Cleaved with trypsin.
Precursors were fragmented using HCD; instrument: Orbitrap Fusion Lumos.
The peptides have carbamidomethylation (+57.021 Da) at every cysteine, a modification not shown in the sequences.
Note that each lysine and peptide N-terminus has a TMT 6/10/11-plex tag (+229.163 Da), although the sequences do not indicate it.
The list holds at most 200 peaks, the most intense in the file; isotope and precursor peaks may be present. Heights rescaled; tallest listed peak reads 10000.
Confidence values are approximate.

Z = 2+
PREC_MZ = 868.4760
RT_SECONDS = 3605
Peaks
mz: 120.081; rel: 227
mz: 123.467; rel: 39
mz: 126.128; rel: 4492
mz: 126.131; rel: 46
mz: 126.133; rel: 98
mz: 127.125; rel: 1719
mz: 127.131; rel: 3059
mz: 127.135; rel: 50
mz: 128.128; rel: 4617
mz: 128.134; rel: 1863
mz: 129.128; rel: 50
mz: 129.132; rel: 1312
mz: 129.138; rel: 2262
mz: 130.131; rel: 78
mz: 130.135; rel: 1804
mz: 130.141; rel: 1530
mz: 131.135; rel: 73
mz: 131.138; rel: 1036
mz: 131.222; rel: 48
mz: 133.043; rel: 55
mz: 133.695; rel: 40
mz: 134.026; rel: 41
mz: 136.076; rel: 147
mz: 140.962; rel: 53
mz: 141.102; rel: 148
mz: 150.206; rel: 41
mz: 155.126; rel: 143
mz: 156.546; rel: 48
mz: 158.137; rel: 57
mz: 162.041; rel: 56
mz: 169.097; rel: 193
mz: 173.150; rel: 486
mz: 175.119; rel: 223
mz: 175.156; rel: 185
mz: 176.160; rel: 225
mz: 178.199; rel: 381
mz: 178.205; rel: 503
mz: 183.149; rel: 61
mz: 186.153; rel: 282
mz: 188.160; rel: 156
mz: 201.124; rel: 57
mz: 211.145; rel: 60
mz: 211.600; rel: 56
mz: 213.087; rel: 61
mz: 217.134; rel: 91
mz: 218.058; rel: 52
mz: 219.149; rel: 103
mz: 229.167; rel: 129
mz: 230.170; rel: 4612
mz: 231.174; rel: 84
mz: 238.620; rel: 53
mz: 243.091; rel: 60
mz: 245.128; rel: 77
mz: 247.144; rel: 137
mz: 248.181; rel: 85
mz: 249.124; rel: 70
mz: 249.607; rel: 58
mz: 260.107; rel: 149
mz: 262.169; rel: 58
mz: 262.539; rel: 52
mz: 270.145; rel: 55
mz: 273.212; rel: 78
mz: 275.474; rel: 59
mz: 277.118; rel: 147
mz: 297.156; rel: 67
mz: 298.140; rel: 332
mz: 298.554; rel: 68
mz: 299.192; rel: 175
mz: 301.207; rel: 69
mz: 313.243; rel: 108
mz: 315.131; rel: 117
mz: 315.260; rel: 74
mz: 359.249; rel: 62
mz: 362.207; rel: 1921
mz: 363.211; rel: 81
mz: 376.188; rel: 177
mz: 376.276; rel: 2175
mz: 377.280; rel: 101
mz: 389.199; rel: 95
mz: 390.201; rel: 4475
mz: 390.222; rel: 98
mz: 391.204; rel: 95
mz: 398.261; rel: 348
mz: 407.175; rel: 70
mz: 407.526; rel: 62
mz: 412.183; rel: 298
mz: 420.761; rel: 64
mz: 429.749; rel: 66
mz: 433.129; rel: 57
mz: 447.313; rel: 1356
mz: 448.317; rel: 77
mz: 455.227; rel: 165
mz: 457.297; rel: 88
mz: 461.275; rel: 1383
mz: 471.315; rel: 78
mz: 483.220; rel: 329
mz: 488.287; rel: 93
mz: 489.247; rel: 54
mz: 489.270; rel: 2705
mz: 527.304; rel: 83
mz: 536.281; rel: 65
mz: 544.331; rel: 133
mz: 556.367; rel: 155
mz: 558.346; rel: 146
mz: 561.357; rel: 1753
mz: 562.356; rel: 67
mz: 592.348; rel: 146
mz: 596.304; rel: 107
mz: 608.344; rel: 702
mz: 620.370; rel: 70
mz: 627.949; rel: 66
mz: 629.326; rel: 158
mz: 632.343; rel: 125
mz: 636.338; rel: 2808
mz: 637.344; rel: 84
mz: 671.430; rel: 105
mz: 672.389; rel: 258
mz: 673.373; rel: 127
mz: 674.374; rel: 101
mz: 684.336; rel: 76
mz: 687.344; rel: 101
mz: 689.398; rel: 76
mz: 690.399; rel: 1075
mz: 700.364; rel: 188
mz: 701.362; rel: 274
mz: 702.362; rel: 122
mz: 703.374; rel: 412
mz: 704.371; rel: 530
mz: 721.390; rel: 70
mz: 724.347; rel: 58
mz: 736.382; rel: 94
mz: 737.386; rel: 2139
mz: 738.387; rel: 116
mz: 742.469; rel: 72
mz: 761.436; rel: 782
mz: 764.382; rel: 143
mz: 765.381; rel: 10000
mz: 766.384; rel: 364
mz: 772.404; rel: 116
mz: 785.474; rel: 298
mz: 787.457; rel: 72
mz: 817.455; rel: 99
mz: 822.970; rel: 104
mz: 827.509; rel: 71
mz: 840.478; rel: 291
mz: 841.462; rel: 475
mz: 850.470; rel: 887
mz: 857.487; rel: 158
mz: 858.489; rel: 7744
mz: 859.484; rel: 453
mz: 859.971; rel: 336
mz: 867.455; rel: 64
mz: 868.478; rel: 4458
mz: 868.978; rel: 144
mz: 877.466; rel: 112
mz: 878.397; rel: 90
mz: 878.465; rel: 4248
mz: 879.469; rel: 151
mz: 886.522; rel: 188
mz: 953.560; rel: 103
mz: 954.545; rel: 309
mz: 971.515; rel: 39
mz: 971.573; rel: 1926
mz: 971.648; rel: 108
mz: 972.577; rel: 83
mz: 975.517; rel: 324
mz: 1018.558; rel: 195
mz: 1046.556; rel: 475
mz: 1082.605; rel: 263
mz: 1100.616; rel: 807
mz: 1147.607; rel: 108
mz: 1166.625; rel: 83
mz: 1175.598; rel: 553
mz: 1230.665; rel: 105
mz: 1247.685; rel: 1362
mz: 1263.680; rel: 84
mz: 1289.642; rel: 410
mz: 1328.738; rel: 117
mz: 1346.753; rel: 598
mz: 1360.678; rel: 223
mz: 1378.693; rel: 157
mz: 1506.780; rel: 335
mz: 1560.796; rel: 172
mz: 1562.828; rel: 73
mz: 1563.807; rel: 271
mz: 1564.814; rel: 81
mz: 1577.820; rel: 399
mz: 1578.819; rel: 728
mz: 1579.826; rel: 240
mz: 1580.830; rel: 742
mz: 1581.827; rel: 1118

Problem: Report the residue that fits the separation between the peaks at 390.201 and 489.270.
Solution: The gap comes to 99.069. The residue that fits is valine (V), residue mass 99.068.

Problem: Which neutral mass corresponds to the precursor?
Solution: The expression (m/z − 1.00728) × 2 evaluates to 1734.937 Da.

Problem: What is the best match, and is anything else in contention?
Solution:
  CVFELPAENAK, probability 99%

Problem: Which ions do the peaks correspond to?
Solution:
y1: 376.28
y2: 447.31
y3: 561.36
y4: 690.40
y5: 761.44
y6: 858.49
y6++: 429.75
y7: 971.57
y8: 1100.62
y9: 1247.69
y10: 1346.75
b1: 390.20
b2: 489.27
b3: 636.34
b4: 765.38
b5: 878.47
b6: 975.52
b7: 1046.56
b8: 1175.60
b9: 1289.64
b10: 1360.68
y1-NH3: 359.25
y3-NH3: 544.33
y4-H2O: 672.39
y4-NH3: 673.37
y6-H2O: 840.48
y6-NH3: 841.46
y7-H2O: 953.56
y7-NH3: 954.55
y8-H2O: 1082.61
y9-NH3: 1230.67
y10-H2O: 1328.74
a1: 362.21
a2: 461.28
a3: 608.34
a4: 737.39
a5: 850.47
a7: 1018.56
a8: 1147.61
parent-NH3++: 859.97
parent++: 868.48
internal-PA-CO: 141.10
internal-PA: 169.10
internal-LP-CO: 183.15
internal-LP: 211.15
internal-VF-CO: 219.15
internal-VF: 247.14
internal-FE-CO: 249.12
internal-FE: 277.12
internal-PAE: 298.14
internal-AEN: 315.13
internal-VFE: 376.19
internal-PAEN: 412.18
internal-PAENA: 483.22
immonium F: 120.08
immonium C(cam): 133.04
whole tag: 230.17
reporter ion: 126.13
reporter ion: 126.13
reporter ion: 126.13
reporter ion: 127.13
reporter ion: 127.13
reporter ion: 127.14
reporter ion: 128.13
reporter ion: 128.13
reporter ion: 129.13
reporter ion: 129.13
reporter ion: 129.14
reporter ion: 130.13
reporter ion: 130.14
reporter ion: 130.14
reporter ion: 131.14
reporter ion: 131.14
whole tag 13C: 231.17
a1 13C: 363.21
y1 13C: 377.28
b1 13C: 391.20
y2 13C: 448.32
y3 13C: 562.36
b3 13C: 637.34
y4-NH3 13C: 674.37
a4 13C: 738.39
b4 13C: 766.38
parent++ 13C: 868.98
b5 13C: 879.47
y7 13C: 972.58